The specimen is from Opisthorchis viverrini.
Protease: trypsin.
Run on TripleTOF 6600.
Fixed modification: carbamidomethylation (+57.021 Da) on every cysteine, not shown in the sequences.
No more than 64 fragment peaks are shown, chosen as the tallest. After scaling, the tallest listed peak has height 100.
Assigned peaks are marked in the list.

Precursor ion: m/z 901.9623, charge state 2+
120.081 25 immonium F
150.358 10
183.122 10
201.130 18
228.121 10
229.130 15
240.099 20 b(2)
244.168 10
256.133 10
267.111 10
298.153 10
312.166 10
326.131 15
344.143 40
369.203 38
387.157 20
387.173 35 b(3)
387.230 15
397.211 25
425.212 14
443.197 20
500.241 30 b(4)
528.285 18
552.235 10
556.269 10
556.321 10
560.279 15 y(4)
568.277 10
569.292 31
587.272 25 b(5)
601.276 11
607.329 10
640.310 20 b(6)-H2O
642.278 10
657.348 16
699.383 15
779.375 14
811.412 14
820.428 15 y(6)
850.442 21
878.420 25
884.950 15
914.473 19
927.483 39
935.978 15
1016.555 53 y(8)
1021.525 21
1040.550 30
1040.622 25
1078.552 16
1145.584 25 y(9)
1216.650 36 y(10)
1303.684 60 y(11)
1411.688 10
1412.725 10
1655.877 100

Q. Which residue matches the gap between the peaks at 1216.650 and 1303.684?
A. The distance between the peaks is 87.034, which fits the residue mass of serine (S), 87.032.

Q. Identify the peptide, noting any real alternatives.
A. (pyro)-QQFLSAEPVFIEHFK
Estimated probability: 99%

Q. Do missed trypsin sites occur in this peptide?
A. No, none.

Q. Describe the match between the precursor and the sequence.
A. Using the theoretical m/z of 901.9592, one obtains an error of +3.4 ppm.

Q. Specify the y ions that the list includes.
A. y4, y6, y8, y9, y10 and y11.

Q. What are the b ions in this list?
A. b2, b3, b4 and b5.